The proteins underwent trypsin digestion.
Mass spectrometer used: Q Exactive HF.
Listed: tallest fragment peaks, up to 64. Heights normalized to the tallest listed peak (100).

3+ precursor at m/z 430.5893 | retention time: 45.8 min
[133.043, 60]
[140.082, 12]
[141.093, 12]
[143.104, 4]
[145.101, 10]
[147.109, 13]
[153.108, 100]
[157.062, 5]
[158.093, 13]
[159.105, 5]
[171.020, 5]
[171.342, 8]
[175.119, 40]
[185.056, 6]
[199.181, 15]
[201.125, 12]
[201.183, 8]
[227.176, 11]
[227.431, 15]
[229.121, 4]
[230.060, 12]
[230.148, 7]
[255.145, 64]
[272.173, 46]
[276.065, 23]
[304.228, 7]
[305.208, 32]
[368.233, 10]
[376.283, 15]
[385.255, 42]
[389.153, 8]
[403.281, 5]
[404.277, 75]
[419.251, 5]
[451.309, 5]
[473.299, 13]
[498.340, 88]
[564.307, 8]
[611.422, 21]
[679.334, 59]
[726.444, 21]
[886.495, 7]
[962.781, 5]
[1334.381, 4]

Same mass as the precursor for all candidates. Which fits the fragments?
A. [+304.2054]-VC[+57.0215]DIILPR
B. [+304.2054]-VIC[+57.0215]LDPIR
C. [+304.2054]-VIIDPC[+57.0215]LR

(A)
Ion types: b and y; matched: 10 for A, 4 for B and 3 for C.

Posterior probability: 0.99
Identified fragments: immonium C(cam) = 133.043 | y1-NH3 = 158.093 | y1 = 175.119 | internal II-CO = 199.181 | internal II = 227.176 | y2-NH3 = 255.145 | y2 = 272.173 | internal C[+57.0215]D = 276.065 | y3-NH3 = 368.233 | a1 = 376.283 | y3 = 385.255 | b1 = 404.277 | y4 = 498.340 | b2 = 564.307 | y5 = 611.422 | b3 = 679.334 | y6 = 726.444 | y7 = 886.495